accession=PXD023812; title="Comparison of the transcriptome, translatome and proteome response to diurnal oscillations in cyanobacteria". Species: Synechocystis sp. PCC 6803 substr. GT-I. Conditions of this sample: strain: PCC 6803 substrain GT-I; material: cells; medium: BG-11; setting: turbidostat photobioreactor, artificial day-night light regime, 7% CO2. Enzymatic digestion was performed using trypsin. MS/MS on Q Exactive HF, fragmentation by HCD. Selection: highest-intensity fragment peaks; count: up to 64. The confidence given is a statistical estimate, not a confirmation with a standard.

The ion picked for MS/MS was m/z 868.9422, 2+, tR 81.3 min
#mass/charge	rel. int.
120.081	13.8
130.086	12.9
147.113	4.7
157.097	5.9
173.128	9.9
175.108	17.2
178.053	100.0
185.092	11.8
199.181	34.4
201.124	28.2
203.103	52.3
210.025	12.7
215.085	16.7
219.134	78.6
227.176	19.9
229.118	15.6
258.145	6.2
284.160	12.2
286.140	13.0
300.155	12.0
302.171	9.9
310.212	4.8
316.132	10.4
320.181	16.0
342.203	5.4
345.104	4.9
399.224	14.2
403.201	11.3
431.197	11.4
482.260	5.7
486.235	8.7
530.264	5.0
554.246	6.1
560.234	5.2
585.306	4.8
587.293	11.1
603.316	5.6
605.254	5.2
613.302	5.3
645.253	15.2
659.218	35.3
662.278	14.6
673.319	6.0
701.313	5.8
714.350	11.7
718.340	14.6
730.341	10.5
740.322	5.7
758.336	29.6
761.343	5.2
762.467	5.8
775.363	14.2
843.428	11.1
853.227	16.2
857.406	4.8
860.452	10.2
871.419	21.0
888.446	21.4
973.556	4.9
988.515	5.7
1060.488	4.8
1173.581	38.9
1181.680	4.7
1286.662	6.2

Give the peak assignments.
120.081 (Imm-F), 199.181 (a2), 201.124 (y2-H2O), 219.134 (y2), 227.176 (b2), 286.140 (internal-VEG), 300.155 (internal-EGL), 302.171 (y3-H2O), 320.181 (y3), 342.203 (b3), 345.104 (internal-DDN), 399.224 (internal-GIVE), 403.201 (internal-GLMT), 431.197 (internal-EGLM), 554.246 (b5-NH3), 603.316 (y6-H2O), 701.313 (b6-NH3), 718.340 (b6), 758.336 (b7-NH3), 775.363 (b7), 860.452 (a8), 871.419 (b8-NH3), 888.446 (b8), 1173.581 (b11), 1286.662 (b12)

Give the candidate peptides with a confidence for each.
ILDDNFGIVEGLMTTV, 99%

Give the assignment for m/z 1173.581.
You are looking at b11 at m/z 1173.581, which corresponds to the first 11 residues (ILDDNFGIVEG), charge 1+.

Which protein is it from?
Glyceraldehyde-3-phosphate dehydrogenase 1 (gap1, P49433), residues 164 to 179.

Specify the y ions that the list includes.
y2 and y3.